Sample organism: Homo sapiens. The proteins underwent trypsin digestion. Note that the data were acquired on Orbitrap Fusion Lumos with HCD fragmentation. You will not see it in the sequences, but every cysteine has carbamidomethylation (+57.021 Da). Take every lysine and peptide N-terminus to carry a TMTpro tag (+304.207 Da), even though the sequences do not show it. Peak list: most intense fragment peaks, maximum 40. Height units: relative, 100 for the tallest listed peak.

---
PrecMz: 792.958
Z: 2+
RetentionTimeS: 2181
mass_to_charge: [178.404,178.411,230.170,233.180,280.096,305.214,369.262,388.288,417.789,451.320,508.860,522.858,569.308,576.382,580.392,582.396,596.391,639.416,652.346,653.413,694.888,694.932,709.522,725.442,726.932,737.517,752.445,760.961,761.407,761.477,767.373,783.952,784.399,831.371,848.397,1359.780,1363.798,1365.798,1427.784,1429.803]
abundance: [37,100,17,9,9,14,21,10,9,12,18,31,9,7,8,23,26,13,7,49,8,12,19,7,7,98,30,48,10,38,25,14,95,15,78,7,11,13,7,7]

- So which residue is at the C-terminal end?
  That is asparagine (N).

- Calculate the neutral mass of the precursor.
  The calculation (m/z − 1.00728) × 2 returns 1583.901 Da.

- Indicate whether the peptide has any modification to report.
  Yes, namely oxidation on M7.

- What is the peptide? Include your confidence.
  KPPLFNM(+15.99)N (confidence 99%)

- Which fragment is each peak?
  280.096  y2
305.214  cleaved tag
522.858  b4²⁺
569.308  internal-PPLFN
596.391  b5²⁺
653.413  b6²⁺
709.522  a1
726.932  b7²⁺
737.517  b1
760.961  p-CH4SO²⁺
783.952  p-H2O²⁺
784.399  y7-CH4SO
831.371  y7-NH3
848.397  y7